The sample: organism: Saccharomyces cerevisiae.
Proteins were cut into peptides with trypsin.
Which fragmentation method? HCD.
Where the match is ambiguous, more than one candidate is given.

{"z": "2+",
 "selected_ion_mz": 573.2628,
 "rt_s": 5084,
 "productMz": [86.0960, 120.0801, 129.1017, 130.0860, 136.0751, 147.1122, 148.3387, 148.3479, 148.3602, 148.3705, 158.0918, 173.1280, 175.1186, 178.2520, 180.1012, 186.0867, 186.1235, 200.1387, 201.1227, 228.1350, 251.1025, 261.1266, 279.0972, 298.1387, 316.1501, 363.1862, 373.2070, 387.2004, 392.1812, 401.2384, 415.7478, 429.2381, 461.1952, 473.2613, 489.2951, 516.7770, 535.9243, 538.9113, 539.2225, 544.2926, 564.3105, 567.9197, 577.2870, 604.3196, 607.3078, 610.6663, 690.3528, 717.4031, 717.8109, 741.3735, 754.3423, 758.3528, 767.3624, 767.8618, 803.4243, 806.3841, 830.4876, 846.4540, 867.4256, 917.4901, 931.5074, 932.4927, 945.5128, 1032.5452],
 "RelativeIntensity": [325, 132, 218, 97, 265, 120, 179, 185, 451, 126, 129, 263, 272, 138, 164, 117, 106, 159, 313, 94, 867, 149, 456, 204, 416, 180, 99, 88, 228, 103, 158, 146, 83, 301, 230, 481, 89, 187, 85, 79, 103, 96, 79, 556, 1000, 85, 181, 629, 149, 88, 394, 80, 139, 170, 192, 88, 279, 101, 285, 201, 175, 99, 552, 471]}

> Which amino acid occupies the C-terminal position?
The residue is lysine (K).

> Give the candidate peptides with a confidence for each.
DYLM[Oxidation]PFTDK - 99%

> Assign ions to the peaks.
147.1122	y1
363.1862	y3
607.3078	y5
754.3423	y6
867.4256	y7
279.0972	b2
392.1812	b3
129.1017	y1-H2O
130.0860	y1-NH3
803.4243	y7-CH4SO
251.1025	a2
86.0960	imm(L/I)
120.0801	imm(F)
136.0751	imm(Y)

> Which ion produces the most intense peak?
The peak at m/z 607.3078 is y5: the last 5 residues (PFTDK), charge 1+.

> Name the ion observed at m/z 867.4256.
m/z 867.4256, ion y7, the last 7 residues (LMPFTDK), charge 1+.

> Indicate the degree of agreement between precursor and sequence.
With a calculated m/z of 573.2628, the error comes to 0.0 ppm.